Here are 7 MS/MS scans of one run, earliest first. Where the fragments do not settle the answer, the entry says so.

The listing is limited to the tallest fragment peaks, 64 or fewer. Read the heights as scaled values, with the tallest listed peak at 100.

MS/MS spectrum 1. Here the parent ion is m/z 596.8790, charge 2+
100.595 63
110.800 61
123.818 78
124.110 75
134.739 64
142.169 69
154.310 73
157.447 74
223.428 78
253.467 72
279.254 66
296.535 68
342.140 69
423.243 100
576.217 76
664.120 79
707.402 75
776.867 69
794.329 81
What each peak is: none made
Peptide matches: unassigned

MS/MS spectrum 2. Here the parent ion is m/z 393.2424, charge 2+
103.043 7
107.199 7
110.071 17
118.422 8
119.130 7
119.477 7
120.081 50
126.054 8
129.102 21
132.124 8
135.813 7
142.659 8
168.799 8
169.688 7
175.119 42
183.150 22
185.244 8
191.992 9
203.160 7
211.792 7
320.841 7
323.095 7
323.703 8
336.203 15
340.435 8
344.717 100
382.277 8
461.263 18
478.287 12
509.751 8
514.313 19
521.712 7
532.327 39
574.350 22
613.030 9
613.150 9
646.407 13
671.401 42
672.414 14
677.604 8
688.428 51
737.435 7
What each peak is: none made
Peptide matches: unidentified

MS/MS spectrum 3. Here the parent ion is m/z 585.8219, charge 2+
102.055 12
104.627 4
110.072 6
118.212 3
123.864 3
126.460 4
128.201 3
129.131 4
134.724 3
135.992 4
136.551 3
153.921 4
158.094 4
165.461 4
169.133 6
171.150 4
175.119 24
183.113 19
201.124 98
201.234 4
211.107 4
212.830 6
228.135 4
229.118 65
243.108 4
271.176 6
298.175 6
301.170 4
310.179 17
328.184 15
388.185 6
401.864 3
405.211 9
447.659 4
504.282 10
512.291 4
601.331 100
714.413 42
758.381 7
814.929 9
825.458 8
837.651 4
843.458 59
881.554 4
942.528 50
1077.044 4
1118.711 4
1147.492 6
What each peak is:
mz,ion
175.119,y1 +R
405.211,y3 +TE
504.282,y4 +V
601.331,y5 +P
301.170,y5^2
714.413,y6 +L
843.458,y7 +E
942.528,y8 +V
229.118,b2 +EV
328.184,b3 +V
158.094,y1-17
388.185,y3-17
825.458,y7-18
512.291,y9-18^2
211.107,b2-18
310.179,b3-18
102.055,a1
201.124,a2
298.175,int. PVT
Peptide matches:
  EVVELPVTER [0.99]

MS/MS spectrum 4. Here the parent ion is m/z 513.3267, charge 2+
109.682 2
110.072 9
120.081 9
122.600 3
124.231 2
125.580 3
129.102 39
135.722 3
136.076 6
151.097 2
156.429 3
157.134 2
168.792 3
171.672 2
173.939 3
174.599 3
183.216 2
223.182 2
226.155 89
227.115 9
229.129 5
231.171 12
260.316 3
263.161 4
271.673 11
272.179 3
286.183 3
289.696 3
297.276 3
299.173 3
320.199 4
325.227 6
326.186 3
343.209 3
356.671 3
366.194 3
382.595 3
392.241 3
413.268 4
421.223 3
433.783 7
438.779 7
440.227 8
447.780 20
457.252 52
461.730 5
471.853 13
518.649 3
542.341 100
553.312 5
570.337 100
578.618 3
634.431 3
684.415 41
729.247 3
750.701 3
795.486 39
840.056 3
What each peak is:
mz,ion
231.171,y2 +VL
343.209,b3 +SRV
457.252,b4 +N
229.129,b4^2
570.337,b5 +I
795.486,b7 +PK
447.780,b8^2 +V
227.115,b2-17
326.186,b3-17
440.227,b4-17
553.312,b5-17
438.779,b8-18^2
542.341,a5
325.227,int. PKV
Peptide matches:
  SRVNIPKVL [0.85]

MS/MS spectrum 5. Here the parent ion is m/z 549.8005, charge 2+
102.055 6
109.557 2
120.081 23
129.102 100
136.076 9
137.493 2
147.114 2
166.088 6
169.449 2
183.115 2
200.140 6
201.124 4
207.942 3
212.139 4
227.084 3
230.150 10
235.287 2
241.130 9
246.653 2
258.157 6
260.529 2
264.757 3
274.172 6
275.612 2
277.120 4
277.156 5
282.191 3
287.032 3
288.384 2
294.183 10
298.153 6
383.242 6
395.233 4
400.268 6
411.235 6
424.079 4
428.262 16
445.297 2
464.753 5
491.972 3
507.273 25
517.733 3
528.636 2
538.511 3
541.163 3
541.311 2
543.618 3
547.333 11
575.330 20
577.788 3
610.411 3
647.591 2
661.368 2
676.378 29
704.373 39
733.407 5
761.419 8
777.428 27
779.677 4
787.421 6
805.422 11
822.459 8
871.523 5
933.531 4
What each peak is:
mz,ion
166.088,y1 +F
294.183,y2 +K
395.233,y3 +T
258.157,b2 +TR
428.262,b4 +GI
575.330,b5 +F
704.373,b6 +E
805.422,b7 +T
933.531,b8 +K
277.156,y2-17
241.130,b2-17
298.153,b3-17
411.235,b4-17
787.421,b7-18
400.268,a4
676.378,a6
777.428,a7
102.055,imm. E
120.081,imm. F
Peptide matches:
  TRGIFETKF [0.99]

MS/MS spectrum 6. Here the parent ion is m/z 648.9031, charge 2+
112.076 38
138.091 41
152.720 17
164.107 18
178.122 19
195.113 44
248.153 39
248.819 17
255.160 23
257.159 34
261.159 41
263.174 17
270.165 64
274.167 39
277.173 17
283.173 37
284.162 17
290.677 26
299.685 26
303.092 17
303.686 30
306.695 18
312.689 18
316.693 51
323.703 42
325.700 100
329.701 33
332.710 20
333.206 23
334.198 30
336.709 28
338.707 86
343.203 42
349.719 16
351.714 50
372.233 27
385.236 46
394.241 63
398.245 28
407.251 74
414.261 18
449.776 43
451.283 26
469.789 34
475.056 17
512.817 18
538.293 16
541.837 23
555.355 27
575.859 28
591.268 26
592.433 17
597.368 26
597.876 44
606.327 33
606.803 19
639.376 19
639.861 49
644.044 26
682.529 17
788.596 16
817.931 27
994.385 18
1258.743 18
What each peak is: none made
Peptide matches: unknown

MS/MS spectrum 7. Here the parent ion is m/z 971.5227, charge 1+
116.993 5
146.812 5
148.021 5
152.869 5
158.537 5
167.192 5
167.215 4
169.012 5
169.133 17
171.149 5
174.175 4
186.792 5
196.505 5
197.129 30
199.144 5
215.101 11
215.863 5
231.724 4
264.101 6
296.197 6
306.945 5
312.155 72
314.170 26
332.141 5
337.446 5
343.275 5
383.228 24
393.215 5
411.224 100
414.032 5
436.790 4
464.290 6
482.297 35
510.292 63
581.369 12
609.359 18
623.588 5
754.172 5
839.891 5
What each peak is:
mz,ion
264.101,y2 +NM
197.129,b2 +VP
296.197,b3 +V
411.224,b4 +D
510.292,b5 +V
609.359,b6 +V
393.215,b4-18
169.133,a2
383.228,a4
482.297,a5
581.369,a6
171.149,int. VV-28
199.144,int. VV
215.101,int. VD
312.155,int. PVD
314.170,int. VDV
Peptide matches:
  VPVDVVVNM [0.99]

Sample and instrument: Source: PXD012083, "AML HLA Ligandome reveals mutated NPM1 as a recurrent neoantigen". Derived from Homo sapiens. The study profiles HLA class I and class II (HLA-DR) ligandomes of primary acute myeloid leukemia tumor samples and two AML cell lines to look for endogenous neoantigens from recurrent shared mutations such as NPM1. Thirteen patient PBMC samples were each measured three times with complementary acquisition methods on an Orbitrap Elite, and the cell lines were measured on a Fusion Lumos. Sample details: material: peripheral blood mononuclear cells; clinical group: acute myeloid leukemia; extract: HLA-bound peptides (immunoprecipitation). The analysis was done without digesting the sample with a protease. The data were collected using HCD fragmentation.